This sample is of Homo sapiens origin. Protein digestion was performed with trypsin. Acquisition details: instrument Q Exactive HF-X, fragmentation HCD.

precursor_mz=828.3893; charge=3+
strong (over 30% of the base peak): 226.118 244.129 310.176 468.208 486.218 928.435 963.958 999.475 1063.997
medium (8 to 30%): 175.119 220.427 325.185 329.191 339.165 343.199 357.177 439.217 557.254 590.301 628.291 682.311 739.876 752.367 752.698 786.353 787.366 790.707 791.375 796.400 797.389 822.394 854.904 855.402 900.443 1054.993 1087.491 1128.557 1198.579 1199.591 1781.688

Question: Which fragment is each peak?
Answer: y2 at 310.176, y3 at 439.217, y9^2 at 590.301, y12^2 at 739.876, y13^2 at 797.389, y14^2 at 854.904, y15^2 at 928.435, y16^2 at 963.958, y17^2 at 999.475, y18^2 at 1063.997, y19^3 at 752.367, y20^3 at 790.707, b3 at 357.177, b4 at 486.218, b5 at 557.254, b6 at 628.291, b19^2 at 1087.491, y18-H2O^2 at 1054.993, b3-H2O at 339.165, b4-H2O at 468.208, b14-H2O^2 at 786.353, parent-H2O^3 at 822.394, int. DK at 244.129, y19^3 M+1 at 752.698, y14^2 M+1 at 855.402

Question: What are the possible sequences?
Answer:
  [Acetyl]-ADKEAAFDDAVEERVINEEYK (confidence 99%)